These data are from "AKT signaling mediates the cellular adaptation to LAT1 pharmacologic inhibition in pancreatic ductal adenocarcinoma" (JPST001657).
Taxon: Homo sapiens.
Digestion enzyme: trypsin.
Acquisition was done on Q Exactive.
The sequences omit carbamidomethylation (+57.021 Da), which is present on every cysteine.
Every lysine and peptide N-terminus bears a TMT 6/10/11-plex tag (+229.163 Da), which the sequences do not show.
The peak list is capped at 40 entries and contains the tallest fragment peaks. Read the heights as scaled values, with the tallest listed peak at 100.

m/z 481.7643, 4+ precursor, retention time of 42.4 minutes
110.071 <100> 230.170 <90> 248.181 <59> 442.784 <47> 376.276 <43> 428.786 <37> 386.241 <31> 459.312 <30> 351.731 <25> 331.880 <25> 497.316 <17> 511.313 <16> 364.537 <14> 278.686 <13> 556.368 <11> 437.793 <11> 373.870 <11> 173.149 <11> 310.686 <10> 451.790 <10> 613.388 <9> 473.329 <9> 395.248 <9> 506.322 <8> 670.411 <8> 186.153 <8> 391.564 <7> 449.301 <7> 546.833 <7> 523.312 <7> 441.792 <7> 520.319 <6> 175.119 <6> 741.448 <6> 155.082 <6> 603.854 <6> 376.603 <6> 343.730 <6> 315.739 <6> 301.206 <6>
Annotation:
y1 +K: 376.28
y2 +M[Oxidation]: 523.31
y3 2+ +P: 310.69
b2 2+ +KD: 351.73
b5 3+ +S[Phospho]IH: 373.87
y2-CH4SO: 459.31
y3-CH4SO: 556.37
y3-CH4SO 2+: 278.69
y4-CH4SO: 613.39
y5-CH4SO: 670.41
y6-CH4SO: 741.45
b3-H3PO4 2+: 386.24
b4-H3PO4 2+: 442.78
b5-H3PO4 2+: 511.31
b6-H3PO4 2+: 546.83
b8-H3PO4 2+: 603.85
GP internal: 155.08
imm H: 110.07
tag ion: 230.17
ID: KDS[Phospho]IHAGGPM[Oxidation]K
Match probability: 99%
Alternative assignments: n/a
Mods: phosphorylation on S3 and oxidation on M10
Chemical formula: C72[13C]12H142N18[15N]3O25PS
Monoisotopic mass: 1923.0258 Da
Precursor mass error: +1.2 ppm
Intensity explained: 64%
Bond coverage: 5 of 10
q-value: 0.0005
Source protein: Serine/threonine-protein phosphatase 2B catalytic subunit gamma isoform (PPP3CC, P48454)
Position in protein: 481-491
Order not shown by the fragments: K1-D2, S3-H5, A6-G8